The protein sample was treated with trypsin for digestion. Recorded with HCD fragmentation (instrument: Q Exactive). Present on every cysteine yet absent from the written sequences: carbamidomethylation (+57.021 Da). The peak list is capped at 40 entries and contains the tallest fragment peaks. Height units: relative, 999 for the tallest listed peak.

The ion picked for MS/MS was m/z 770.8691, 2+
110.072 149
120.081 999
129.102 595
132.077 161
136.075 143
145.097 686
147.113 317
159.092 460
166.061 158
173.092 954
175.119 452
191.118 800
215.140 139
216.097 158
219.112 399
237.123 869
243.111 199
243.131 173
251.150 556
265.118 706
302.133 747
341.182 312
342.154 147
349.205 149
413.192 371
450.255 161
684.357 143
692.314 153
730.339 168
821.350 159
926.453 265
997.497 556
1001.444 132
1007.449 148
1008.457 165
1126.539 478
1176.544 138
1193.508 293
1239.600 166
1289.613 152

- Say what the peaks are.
  147.11 (y(1)+ +K), 349.21 (y(3)+ +TT), 450.26 (y(4)+ +T), 684.36 (y(6)+ +FS), 926.45 (y(8)+ +NQ), 997.50 (y(9)+ +A), 1126.54 (y(10)+ +E), 1239.60 (y(11)+ +L), 173.09 (b(2)+ +TA), 302.13 (b(3)+ +E), 129.10 (y(1)-H2O+), 145.10 (a(2)+), 120.08 (immonium F)

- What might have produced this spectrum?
  * TAELEANQFSTTTK (confidence 90%)

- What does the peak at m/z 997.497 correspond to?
  The identity of the m/z 997.497 peak is y(9)+: the last 9 residues (ANQFSTTTK), charge 1+.

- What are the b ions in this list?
  b2 and b3.